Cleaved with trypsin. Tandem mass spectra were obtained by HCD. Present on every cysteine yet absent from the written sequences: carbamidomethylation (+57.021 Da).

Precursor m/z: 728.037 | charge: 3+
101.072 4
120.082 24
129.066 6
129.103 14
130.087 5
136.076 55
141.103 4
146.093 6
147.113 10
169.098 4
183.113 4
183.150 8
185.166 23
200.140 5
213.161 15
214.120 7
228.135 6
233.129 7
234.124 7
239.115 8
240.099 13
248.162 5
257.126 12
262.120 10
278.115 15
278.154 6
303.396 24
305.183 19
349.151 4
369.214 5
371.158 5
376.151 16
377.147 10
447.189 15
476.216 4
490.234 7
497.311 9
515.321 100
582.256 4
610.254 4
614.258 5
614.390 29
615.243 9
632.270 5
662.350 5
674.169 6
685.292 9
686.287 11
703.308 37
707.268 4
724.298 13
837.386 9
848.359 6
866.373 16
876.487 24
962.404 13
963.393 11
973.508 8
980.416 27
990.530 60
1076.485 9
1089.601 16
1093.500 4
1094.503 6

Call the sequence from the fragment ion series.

For the precursor at m/z 728.037 in charge state 3+, the neutral mass is 2181.089 Da.

y series (read from the C-terminus; start 19.018, water plus a proton):
y1 147.113: +128.095 = K
y2 248.162: +101.049 = T
y3 305.183: +57.021 = G
y5 515.321: +210.138 = maybe L/I + P; order not shown
y6 614.390: +99.069 = V
y8 876.487: +262.097 = maybe D + F, or M + M; order not shown
y9 990.530: +114.043 = N
y10 1089.601: +99.071 = V
Subtracting the last y ion from MH+: 1092.50 = a gap that this step does not resolve

In the b series, reading runs from the N-terminus and begins at a proton (1.007):
b2 257.126: +256.119 = a gap consistent with Q + Q
b? 632.270: +375.144 = a gap that this step does not resolve
b? 703.308: +71.038 = A
b? 866.373: +163.065 = Y
b? 980.416: +114.043 = N
b? 1093.500: +113.084 = L/I

Result: {256.119}{375.144}AYNLVN{262.097}V{210.138}GTK, incomplete where a mass is shown. L = Leu or Ile.

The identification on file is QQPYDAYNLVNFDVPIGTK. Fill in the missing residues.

The gap of 256.119 is QQ, calculated 256.117.
The gap of 375.144 is PYD, calculated 375.143.
The gap of 262.097 is FD, calculated 262.095.
The gap of 210.138 is PI, calculated 210.137.
Its calculated mass is 2181.074 Da, and the precursor gives 2181.089.

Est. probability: 0.99
Identified fragments: {"a1": 101.07, "immonium F": 120.08, "y1-H2O": 129.10, "y1-NH3": 130.09, "immonium Y": 136.08, "y1": 147.11, "internal LV-CO": 185.17, "internal NL-CO": 200.14, "internal LV": 213.16, "internal VN": 214.12, "internal NL": 228.14, "internal NF-CO": 234.12, "b2-H2O": 239.12, "b2-NH3": 240.10, "y2": 248.16, "b2": 257.13, "internal NF": 262.12, "internal YN": 278.12, "y3": 305.18, "internal AYN": 349.15, "internal PIGT": 369.21, "internal PYD": 376.15, "internal NFD": 377.15, "internal PYDA": 447.19, "internal VNFD": 476.22, "y5-H2O": 497.31, "y5": 515.32, "internal PYDAY": 610.25, "b5-H2O": 614.26, "y6": 614.39, "b5-NH3": 615.24, "b5": 632.27, "b6-H2O": 685.29, "b6-NH3": 686.29, "b6": 703.31, "internal PYDAYN": 724.30, "b7-H2O": 848.36, "b7": 866.37, "y8": 876.49, "b8-H2O": 962.40, "b8-NH3": 963.39, "y9-NH3": 973.51, "b8": 980.42, "y9": 990.53, "y10": 1089.60, "b9": 1093.50, "b9 M+1": 1094.50}